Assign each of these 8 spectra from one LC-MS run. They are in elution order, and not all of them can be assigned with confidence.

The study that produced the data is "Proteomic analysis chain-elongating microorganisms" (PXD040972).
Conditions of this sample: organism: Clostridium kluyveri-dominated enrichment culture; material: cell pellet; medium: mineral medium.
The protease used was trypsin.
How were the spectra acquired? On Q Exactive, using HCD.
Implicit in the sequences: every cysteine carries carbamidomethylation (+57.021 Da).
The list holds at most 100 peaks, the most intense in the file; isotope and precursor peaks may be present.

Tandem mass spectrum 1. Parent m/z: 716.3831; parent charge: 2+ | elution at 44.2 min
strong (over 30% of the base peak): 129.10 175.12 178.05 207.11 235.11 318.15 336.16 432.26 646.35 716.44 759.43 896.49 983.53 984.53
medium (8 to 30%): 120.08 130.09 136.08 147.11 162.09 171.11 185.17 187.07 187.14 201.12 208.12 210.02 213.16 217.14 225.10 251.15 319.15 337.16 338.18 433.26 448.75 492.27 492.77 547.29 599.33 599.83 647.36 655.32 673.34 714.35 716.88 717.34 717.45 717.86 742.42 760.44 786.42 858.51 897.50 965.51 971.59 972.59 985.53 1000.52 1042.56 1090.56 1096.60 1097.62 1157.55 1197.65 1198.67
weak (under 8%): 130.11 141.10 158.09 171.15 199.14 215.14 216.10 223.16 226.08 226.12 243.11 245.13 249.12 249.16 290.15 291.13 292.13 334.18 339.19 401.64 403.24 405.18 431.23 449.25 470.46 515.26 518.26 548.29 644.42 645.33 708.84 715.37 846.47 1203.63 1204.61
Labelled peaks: y1+ (175.12) | y3+ (432.26) | y4+ (547.29) | y5+ (646.35) | y6+ (759.43) | y7+ (896.49) | y7++ (448.75) | y8+ (983.53) | y8++ (492.27) | y9+ (1096.60) | y10+ (1197.65) | y10++ (599.33) | b2+ (235.11) | b3+ (336.16) | b6+ (673.34) | b7+ (786.42) | b9+ (1000.52) | y1-NH3+ (158.09) | y6-NH3+ (742.42) | y8-H2O+ (965.51) | b3-H2O+ (318.15) | b4-H2O+ (431.23) | b5-H2O+ (518.26) | b6-H2O+ (655.32) | a2+ (207.11) | a6+ (645.33) | int. IV-CO (185.17) | int. TI-CO (187.14) | int. IS (201.12) | int. IV (213.16) | int. TI (215.14) | int. HI-CO (223.16) | int. SH (225.10) | int. FT (249.12) | int. HI (251.15) | int. ISH (338.18) | Imm-F (120.08) | a2+ M+1 (208.12) | b3-H2O+ M+1 (319.15) | b3+ M+1 (337.16) | y3+ M+1 (433.26) | y7++ M+1 (449.25) | y8++ M+1 (492.77) | y4+ M+1 (548.29) | y10++ M+1 (599.83) | y5+ M+1 (647.36) | y6+ M+1 (760.44) | y7+ M+1 (897.50) | y8+ M+1 (984.53) | y8+ M+2 (985.53)
First choice: SFTISHIVDKER (99%)
Bonds covered: 9 of 11; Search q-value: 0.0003

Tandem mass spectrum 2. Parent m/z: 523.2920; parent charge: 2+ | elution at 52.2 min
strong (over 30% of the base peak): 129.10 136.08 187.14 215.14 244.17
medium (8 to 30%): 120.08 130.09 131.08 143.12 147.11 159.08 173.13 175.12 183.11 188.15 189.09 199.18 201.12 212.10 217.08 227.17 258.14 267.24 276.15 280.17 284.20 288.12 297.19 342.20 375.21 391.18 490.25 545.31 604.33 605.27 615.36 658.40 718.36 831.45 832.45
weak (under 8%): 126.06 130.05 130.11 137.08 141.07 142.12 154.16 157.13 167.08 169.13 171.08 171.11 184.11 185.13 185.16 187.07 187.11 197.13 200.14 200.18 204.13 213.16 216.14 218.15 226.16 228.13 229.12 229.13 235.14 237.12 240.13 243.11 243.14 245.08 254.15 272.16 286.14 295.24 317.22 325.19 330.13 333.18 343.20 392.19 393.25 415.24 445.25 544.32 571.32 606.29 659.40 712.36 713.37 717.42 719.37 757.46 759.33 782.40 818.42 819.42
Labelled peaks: y1+ (147.11) | y2+ (276.15) | y3+ (391.18) | y4+ (490.25) | y5+ (605.27) | y6+ (718.36) | y7+ (831.45) | b2+ (215.14) | y1-H2O+ (129.10) | y1-NH3+ (130.09) | y2-H2O+ (258.14) | b2-H2O+ (197.13) | a2+ (187.14) | int. DVD (330.13) | int. IID (342.20) | y1-H2O+ M+1 (130.11) | a2+ M+1 (188.15) | b2+ M+1 (216.14) | y6+ M+1 (719.37) | y7+ M+1 (832.45)
First choice: TIIIDVDEK (99%)
Bonds covered: 7 of 8; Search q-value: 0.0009

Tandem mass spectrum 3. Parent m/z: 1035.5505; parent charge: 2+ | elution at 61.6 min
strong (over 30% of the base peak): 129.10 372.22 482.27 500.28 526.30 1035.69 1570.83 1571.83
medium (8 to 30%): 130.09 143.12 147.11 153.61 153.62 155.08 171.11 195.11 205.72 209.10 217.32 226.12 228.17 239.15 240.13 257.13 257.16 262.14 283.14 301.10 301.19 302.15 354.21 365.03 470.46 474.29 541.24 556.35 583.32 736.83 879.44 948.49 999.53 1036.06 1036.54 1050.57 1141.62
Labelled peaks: y1+ (147.11) | y3+ (301.19) | y6+ (556.35) | y12+ (1141.62) | y16+ (1570.83) | b4+ (372.22) | b5+ (500.28) | y1-H2O+ (129.10) | y1-NH3+ (130.09) | b3-H2O+ (226.12) | b4-H2O+ (354.21) | b5-H2O+ (482.27) | int. QPG (283.14) | y16+ M+1 (1571.83)
First choice: GSVKQPGQFAANETVAIAGPK (90%)
Bonds covered: 6 of 20; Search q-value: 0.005

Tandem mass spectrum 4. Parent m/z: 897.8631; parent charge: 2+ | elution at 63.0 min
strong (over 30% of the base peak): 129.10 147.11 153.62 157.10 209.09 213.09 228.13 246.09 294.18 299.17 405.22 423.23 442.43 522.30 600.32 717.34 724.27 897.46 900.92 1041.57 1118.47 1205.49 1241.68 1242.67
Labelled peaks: y1+ (147.11) | y2+ (294.18) | y3+ (423.23) | y4+ (522.30) | y9+ (1118.47) | y10+ (1205.49) | y1-H2O+ (129.10) | y3-H2O+ (405.22) | b2-H2O+ (213.09) | int. MN (246.09)
First choice: ETMNNSSAM(ox)CMVEFK (75%) or ETMNNSSAMCM(ox)VEFK (10%)
The site of the modification is ambiguous.

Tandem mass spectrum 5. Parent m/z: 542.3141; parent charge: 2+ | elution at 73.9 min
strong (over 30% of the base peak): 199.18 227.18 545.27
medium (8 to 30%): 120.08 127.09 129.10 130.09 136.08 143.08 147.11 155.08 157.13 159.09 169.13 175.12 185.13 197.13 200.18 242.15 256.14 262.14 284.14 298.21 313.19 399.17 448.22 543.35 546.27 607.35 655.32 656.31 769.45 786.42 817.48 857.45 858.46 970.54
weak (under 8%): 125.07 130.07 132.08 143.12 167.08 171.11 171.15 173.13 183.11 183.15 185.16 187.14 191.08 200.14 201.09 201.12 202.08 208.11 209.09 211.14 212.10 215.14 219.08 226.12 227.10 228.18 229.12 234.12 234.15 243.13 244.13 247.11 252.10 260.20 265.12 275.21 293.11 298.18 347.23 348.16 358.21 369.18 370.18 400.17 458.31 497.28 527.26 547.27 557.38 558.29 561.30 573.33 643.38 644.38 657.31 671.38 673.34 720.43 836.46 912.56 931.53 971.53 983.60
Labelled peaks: y1+ (147.11) | y2+ (262.14) | y3+ (448.22) | y4+ (545.27) | y5+ (673.34) | y6+ (786.42) | y7+ (857.45) | y8+ (970.54) | b2+ (227.18) | b3+ (298.21) | y1-H2O+ (129.10) | y1-NH3+ (130.09) | y2-H2O+ (244.13) | y4-H2O+ (527.26) | y5-H2O+ (655.32) | y5-NH3+ (656.31) | a2+ (199.18) | int. LA-CO (157.13) | int. LA (185.13) | int. QP (226.12) | int. IQ (242.15) | int. PW-CO (256.14) | int. PW (284.14) | int. AIQ (313.19) | int. PWD (399.17) | Imm-W (159.09) | a2+ M+1 (200.18) | b2+ M+1 (228.18) | int. PWD M+1 (400.17) | y4+ M+1 (546.27) | y4+ M+2 (547.27) | y5-NH3+ M+1 (657.31) | y7+ M+1 (858.46) | y8+ M+1 (971.53)
First choice: ILAIQPWDK (99%)
Bonds covered: 8 of 8; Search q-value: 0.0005

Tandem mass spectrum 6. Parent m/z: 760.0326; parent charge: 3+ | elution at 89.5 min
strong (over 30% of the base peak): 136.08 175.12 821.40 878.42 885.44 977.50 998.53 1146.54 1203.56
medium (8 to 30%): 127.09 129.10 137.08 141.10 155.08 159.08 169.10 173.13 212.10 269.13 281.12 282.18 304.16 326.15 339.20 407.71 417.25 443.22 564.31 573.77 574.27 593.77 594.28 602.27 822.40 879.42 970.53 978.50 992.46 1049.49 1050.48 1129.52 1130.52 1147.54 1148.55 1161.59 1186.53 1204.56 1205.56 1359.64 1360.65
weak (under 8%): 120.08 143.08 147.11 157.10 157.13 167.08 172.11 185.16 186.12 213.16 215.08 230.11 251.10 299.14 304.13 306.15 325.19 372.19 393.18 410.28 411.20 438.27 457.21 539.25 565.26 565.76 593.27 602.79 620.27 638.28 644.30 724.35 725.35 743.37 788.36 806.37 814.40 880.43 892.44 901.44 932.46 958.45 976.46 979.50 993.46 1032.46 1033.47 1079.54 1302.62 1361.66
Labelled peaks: y1+ (175.12) | y2+ (304.16) | y3+ (417.25) | y4+ (564.31) | y5+ (724.35) | y6+ (821.40) | y6++ (411.20) | y7+ (878.42) | y8+ (992.46) | y9+ (1049.49) | y10+ (1146.54) | y10++ (573.77) | y11+ (1203.56) | y12+ (1302.62) | y13+ (1359.64) | b2+ (143.08) | b3+ (306.15) | b4+ (393.18) | b7+ (638.28) | b9+ (806.37) | b11+ (976.46) | y9-NH3+ (1032.46) | y10-NH3+ (1129.52) | y10-NH3++ (565.26) | y11-NH3+ (1186.53) | y11-H2O++ (593.27) | y11-NH3++ (593.77) | b7-H2O+ (620.27) | b9-H2O+ (788.36) | b10-H2O+ (901.44) | b11-H2O+ (958.45) | int. GP-CO (127.09) | int. GV-CO (129.10) | int. PA-CO (141.10) | int. GP (155.08) | int. GV (157.10) | int. GT (159.08) | int. PA (169.10) | int. GPG (212.10) | int. YS (251.10) | int. PGN (269.13) | int. PAI (282.18) | int. GPGN (326.15) | int. PAIG (339.20) | int. PAIGV (438.27) | Imm-F (120.08) | Imm-Y (136.08) | Imm-Y M+1 (137.08) | y10-NH3++ M+1 (565.76) | y10++ M+1 (574.27) | y11-NH3++ M+1 (594.28) | y5+ M+1 (725.35) | y6+ M+1 (822.40) | y7+ M+1 (879.42) | y7+ M+2 (880.43) | y8+ M+1 (993.46) | y9-NH3+ M+1 (1033.47) | y9+ M+1 (1050.48) | y10-NH3+ M+1 (1130.52) | y10+ M+1 (1147.54) | y10+ M+2 (1148.55) | y11+ M+1 (1204.56) | y11+ M+2 (1205.56) | y13+ M+1 (1360.65) | y13+ M+2 (1361.66)
First choice: AAYSSGTPAIGVGPGNGPCFIER (99%)
Bonds covered: 18 of 22; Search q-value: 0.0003

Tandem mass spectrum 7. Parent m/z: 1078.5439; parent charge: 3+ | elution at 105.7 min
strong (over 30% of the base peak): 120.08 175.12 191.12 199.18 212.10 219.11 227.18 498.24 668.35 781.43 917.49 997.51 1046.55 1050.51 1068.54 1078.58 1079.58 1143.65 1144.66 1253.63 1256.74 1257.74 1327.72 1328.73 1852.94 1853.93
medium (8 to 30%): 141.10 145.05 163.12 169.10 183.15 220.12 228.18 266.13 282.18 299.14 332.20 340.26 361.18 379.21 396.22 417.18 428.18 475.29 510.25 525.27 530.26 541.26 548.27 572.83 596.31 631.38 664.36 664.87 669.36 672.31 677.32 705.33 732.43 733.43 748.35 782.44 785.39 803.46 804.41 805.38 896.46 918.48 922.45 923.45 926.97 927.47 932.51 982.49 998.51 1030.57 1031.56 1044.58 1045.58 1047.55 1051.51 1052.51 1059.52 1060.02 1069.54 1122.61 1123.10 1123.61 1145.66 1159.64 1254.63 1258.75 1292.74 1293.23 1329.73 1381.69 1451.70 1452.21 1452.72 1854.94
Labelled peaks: y1+ (175.12) | y3+ (361.18) | y4+ (498.24) | y6+ (668.35) | y7+ (781.43) | y8+ (896.46) | y9+ (997.51) | y10+ (1068.54) | y20++ (1059.52) | y27++ (1451.70) | b2+ (219.11) | b3+ (332.20) | b11+ (1253.63) | b12+ (1381.69) | b17+ (1852.94) | b17++ (926.97) | b18-NH3++ (982.49) | a2+ (191.12) | int. ALP (282.18) | int. PNS (299.14) | int. IHQ (379.21) | int. ALPN (396.22) | int. PNSE (428.18) | int. MIHQ (510.25) | int. PNSEI (541.26) | int. PNSEIM (672.31) | Imm-F (120.08) | b2+ M+1 (220.12) | y6+ M+1 (669.36) | y7+ M+1 (782.44) | b17++ M+1 (927.47) | y9+ M+1 (998.51) | y20++ M+1 (1060.02) | y10+ M+1 (1069.54) | b11+ M+1 (1254.63) | y27++ M+1 (1452.21) | y27++ M+2 (1452.72) | b17+ M+1 (1853.93) | b17+ M+2 (1854.94)
First choice: FALPNSEIMIHQPLGGFQGQATDIGIHADR (99%)
Bonds covered: 14 of 29; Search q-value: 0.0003

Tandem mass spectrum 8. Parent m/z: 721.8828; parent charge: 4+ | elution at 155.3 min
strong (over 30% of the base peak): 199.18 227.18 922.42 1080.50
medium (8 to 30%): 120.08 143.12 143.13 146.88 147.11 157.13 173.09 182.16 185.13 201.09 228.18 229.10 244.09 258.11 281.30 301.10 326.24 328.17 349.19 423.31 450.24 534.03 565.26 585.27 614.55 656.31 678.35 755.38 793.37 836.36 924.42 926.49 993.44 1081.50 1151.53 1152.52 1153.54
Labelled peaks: y1+ (147.11) | y3+ (349.19) | y4+ (450.24) | y5+ (565.26) | y6+ (678.35) | y7+ (793.37) | y8+ (922.42) | y9+ (993.44) | y10+ (1080.50) | y11+ (1151.53) | b2+ (227.18) | b3+ (326.24) | a2+ (199.18) | int. LA-CO (157.13) | int. TA (173.09) | int. LA (185.13) | int. EA (201.09) | int. PM (229.10) | int. NE (244.09) | int. AEG (258.11) | int. VPM (328.17) | int. PMINE (585.27) | int. PMINEA (656.31) | b2+ M+1 (228.18) | y10+ M+1 (1081.50)
First choice: ILVPMINEAVGILAEGIASAEDIDTAMK (90%)
Bonds covered: 12 of 27; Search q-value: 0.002